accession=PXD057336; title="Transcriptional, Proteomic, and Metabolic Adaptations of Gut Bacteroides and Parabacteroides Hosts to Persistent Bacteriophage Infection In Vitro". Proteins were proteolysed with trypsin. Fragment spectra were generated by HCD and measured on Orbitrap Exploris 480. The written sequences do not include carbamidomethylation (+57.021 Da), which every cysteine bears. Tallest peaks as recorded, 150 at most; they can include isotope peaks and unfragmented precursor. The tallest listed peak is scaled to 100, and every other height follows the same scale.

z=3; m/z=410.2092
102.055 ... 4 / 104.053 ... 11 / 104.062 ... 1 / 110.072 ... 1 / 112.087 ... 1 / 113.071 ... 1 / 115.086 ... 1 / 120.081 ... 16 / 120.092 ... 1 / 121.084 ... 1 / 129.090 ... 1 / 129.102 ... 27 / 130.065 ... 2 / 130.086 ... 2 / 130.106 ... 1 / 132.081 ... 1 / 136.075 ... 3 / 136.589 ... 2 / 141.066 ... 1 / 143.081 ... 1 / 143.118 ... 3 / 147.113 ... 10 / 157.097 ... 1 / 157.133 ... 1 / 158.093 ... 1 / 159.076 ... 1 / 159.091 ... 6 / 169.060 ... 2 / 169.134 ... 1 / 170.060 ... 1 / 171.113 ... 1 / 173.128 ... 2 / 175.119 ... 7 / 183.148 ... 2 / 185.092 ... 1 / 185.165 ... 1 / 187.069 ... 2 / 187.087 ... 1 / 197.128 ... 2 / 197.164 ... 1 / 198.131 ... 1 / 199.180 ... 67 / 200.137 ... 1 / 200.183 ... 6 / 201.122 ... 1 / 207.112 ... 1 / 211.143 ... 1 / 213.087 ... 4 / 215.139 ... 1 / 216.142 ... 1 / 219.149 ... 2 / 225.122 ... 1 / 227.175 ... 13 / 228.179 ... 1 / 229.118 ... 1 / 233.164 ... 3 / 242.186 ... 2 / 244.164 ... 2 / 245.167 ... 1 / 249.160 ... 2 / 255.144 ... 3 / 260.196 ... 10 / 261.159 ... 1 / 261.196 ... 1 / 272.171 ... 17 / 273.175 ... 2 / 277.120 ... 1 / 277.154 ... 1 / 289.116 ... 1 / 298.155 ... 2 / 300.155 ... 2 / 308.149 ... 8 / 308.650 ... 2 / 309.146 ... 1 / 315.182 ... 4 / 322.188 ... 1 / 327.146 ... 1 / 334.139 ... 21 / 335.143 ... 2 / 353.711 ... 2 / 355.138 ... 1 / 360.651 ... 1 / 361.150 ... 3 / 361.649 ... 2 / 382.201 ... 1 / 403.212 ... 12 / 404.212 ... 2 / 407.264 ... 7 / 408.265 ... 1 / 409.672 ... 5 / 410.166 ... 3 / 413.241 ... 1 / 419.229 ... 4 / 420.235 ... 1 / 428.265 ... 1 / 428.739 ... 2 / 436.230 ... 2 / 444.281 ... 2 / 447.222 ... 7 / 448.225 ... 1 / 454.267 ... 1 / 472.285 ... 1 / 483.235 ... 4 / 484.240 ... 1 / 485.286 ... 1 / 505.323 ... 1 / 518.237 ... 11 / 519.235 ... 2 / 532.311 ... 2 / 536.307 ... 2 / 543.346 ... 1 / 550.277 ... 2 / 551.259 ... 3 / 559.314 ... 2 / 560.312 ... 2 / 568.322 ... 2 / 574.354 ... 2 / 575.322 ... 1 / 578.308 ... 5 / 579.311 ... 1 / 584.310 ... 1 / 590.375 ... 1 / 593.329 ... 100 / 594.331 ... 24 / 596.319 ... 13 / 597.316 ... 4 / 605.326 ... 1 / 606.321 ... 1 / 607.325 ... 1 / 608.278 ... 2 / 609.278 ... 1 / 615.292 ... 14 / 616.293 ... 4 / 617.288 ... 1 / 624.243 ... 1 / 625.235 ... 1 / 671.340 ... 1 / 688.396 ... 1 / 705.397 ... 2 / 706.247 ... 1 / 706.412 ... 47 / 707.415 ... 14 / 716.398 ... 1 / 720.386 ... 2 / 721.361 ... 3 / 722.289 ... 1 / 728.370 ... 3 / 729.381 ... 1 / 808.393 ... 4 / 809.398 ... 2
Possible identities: {"EGWKLPDMPR": "secure"}
Mods: none; Molecular formula: C55H85N15O15S; Monoisotopic mass: 1227.6070 Da; Error: -1.0 ppm; Intensity explained: 22%; Bond coverage: 8 of 9; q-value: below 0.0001; Neutral mass: 1227.606 Da; Order not fixed by the main ion series: E1-G2
Annotated peaks: 175.119 is y1; 272.171 is y2; 136.589 is y2(2+); 403.212 is y3; 518.237 is y4; 615.292 is y5; 308.149 is y5(2+); 728.370 is y6; 428.739 is y7(2+); 187.069 is b2; 158.093 is y1-17; 255.144 is y2-17; 169.060 is b2-18; 355.138 is b3-18; 483.235 is b4-18; 596.319 is b5-18; 808.393 is b7-18; 102.055 is a1; 159.076 is a2; 428.265 is int. WKL; 454.267 is int. KLPD; 485.286 is int. GWKL; 104.053 is imm(M); 112.087 is imm(R-17); 159.091 is imm(W); 273.175 is y2+i; 308.650 is y5(2+)+i; 404.212 is y3+i; 484.240 is b4-18+i; 597.316 is b5-18+i; 616.293 is y5+i; 809.398 is b7-18+i